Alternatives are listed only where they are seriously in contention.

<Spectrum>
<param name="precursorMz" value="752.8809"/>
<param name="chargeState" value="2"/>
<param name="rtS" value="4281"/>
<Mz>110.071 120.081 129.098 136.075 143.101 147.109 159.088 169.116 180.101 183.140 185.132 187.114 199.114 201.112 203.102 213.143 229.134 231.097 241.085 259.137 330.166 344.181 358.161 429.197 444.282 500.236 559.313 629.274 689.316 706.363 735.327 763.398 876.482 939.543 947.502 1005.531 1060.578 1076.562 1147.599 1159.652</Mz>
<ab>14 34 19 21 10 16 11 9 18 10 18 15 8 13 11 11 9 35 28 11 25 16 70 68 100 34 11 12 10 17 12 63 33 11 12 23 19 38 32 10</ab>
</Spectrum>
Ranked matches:
  (ac)-TDVAAELGFDPSLK (confidence 0.99)
Elemental formula: C67H105N15O24; Precursor error: +1.0 ppm; Bond coverage: 7 of 13; Neutral mass: 1503.747 Da
Peak annotations:
ion	m/z
y(4)+	444.282
b(3)+	358.161
b(4)+	429.197
y(7)+	763.398
y(10)+	1076.562
a(2)+	231.097
imm(F)	120.081
b(5)+	500.236
y(8)+	876.482
y(11)+	1147.599
b(2)-H2O+	241.085
a(3)+	330.166
y(9)+	1005.531
b(6)+	629.274
y(5)+	559.313

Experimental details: Enzyme: trypsin.